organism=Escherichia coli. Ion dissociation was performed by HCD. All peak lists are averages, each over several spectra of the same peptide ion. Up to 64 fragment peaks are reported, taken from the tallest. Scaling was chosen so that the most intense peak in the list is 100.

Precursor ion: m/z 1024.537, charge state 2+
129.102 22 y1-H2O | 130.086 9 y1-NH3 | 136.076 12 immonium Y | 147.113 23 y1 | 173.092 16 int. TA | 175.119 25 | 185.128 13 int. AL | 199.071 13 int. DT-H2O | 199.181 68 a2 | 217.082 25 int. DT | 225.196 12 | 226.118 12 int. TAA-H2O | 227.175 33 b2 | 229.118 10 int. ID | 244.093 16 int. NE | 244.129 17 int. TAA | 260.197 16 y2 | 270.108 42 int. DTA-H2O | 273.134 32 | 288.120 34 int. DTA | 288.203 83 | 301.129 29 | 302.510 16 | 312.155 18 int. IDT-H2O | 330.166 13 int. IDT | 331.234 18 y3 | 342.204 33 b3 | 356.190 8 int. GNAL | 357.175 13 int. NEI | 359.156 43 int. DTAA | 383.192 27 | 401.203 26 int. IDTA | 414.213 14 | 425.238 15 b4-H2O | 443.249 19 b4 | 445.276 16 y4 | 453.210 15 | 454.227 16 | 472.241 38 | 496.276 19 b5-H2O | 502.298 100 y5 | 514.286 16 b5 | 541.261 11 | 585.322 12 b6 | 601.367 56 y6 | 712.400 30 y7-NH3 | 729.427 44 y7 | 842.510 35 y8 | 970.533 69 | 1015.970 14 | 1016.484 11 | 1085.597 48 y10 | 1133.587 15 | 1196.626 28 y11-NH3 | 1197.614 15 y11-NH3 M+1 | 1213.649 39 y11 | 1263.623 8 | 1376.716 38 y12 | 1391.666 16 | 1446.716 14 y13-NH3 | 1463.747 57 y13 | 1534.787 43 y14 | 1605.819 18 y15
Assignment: LIDTAASYQNEIQVGNALK
Confidence: near certain
Close rivals: nothing close
Mods: none | Intensity explained: 73% | Backbone bonds with an ion: 16 of 18